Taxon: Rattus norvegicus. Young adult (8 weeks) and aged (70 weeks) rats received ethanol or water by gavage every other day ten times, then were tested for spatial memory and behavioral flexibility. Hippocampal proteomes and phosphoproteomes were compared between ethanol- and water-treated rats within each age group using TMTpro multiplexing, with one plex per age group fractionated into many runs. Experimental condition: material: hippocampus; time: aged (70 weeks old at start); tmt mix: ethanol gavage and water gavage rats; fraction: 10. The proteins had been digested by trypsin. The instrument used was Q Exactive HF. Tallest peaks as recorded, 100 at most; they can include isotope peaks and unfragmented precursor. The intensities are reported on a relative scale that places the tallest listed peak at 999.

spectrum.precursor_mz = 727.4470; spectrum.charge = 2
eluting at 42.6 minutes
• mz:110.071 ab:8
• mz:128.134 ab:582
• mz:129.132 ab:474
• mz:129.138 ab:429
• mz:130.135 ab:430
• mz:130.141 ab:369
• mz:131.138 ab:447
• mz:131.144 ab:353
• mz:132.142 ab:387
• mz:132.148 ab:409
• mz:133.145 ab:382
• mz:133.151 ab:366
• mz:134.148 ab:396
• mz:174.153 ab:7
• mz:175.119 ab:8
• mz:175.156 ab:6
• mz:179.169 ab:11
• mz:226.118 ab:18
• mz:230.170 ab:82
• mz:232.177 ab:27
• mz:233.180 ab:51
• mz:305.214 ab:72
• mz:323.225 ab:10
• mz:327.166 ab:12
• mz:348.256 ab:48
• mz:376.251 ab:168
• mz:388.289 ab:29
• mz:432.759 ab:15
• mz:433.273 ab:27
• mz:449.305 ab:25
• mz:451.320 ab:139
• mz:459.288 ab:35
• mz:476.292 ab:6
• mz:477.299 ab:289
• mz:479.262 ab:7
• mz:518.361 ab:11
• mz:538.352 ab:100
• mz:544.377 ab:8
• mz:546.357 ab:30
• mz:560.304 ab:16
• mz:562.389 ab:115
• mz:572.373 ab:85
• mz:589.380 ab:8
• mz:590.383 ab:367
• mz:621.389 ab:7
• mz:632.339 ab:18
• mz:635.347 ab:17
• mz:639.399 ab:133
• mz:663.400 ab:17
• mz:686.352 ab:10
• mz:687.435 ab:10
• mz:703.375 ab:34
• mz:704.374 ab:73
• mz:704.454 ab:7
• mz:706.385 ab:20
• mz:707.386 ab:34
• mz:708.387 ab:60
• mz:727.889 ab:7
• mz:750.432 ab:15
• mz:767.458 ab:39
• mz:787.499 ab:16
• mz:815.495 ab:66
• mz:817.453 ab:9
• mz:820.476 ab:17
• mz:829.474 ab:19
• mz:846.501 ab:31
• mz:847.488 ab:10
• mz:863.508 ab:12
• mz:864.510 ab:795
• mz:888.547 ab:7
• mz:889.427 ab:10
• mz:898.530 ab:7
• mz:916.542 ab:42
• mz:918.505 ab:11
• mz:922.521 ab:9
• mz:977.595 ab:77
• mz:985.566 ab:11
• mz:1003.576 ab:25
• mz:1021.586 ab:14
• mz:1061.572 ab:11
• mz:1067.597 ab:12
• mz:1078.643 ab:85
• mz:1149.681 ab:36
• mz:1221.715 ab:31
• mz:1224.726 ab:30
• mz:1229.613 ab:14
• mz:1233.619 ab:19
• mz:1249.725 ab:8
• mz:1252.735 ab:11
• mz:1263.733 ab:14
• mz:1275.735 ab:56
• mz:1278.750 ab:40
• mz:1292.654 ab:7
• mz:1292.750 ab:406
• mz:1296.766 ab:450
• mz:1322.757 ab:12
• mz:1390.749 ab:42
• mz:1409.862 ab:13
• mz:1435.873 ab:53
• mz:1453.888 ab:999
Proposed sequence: [TMTpro]-ATLPQTSK[TMTpro] [very strong, 99%]
Modified residues: a TMTpro tag on the N-terminus and a TMTpro tag on K8
Molecular formula: C52[13C]14H114N12[15N]4O19
Calculated monoisotopic mass: 1452.8797 Da
Bonds covered: 7 of 7
From protein: Proline rich 36 (Prr36, D3ZUH5)
Position in protein: 68-75
Taxon: Rattus norvegicus
Neutral mass: 1452.879 Da
Residues the ladder does not order: none
Matched peaks: 451.320: y1 | 538.352: y2 | 639.399: y3 | 767.458: y4 | 864.510: y5 | 432.759: y5(2+) | 977.595: y6 | 1078.643: y7 | 376.251: b1 | 477.299: b2 | 590.383: b3 | 687.435: b4 | 815.495: b5 | 916.542: b6 | 1003.576: b7 | 621.389: y3-H2O | 750.432: y4-NH3 | 846.501: y5-H2O | 847.488: y5-NH3 | 459.288: b2-H2O | 572.373: b3-H2O | 898.530: b6-H2O | 985.566: b7-H2O | 348.256: a1 | 449.305: a2 | 562.389: a3 | 787.499: a5 | 888.547: a6 | 1453.888: precursor | 226.118: int PQ | 327.166: int PQT | 305.214: whole tag | 128.134: reporter | 129.132: reporter | 129.138: reporter | 130.135: reporter | 130.141: reporter | 131.138: reporter | 131.144: reporter | 132.142: reporter | 132.148: reporter | 133.145: reporter | 133.151: reporter | 134.148: reporter